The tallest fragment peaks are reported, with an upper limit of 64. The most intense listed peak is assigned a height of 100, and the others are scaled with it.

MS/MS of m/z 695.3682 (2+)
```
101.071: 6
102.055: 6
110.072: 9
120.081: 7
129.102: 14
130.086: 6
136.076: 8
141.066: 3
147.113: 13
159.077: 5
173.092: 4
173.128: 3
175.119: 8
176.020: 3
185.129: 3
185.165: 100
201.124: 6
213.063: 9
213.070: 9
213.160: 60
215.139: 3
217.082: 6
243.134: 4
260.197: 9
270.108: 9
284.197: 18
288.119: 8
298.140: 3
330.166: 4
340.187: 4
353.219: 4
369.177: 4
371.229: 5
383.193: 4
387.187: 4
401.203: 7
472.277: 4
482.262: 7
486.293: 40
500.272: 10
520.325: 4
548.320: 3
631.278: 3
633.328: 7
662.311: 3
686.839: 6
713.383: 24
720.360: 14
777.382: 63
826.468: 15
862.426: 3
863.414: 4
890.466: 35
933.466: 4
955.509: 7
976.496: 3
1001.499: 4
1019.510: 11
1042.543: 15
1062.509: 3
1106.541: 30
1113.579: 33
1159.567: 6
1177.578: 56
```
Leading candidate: VIASELGSM[+15.9949]PELK [99%]
PTMs: oxidation on M9
Calculated mass: 1388.7221 Da
Error: -0.2 ppm
Intensity explained: 85%
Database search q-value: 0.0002
Protein: Leucine--tRNA ligase, cytoplasmic (LARS1, Q9P2J5)
Annotated peaks: y1 (147.113), y2 (260.197), y4 (486.293), y5 (633.328), y6 (720.360), y7 (777.382), y8 (890.466), y9 (1019.510), y10 (1106.541), y11 (1177.578), b2 (213.160), b3 (284.197), b4 (371.229), b5 (500.272), b10 (1001.499), y1-H2O (129.102), y1-NH3 (130.086), y7-CH4SO (713.383), y8-CH4SO (826.468), y9-CH4SO (955.509), y10-CH4SO (1042.543), y11-CH4SO (1113.579), y11-H2O (1159.567), b4-H2O (353.219), b5-H2O (482.262), a2 (185.165), a5 (472.277), AS-H2O internal (141.066), AS internal (159.077), IA internal (185.129), EL-CO internal (215.139), SE internal (217.082), EL internal (243.134), ASE-H2O internal (270.108), ASE internal (288.119), SEL internal (330.166), PEL internal (340.187), SELG internal (387.187), IASE internal (401.203), imm(E) (102.055)

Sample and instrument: The specimen is from Homo sapiens. Sample conditions: strain: HEK293; material: cell lysate pull-down (bound fraction); extract: nanotrap immunoprecipitation. Digestion protease: trypsin. For these measurements the instrument was Q Exactive HF. Fragment m/z values are singly charged equivalents where a charge could be assigned, and as recorded otherwise.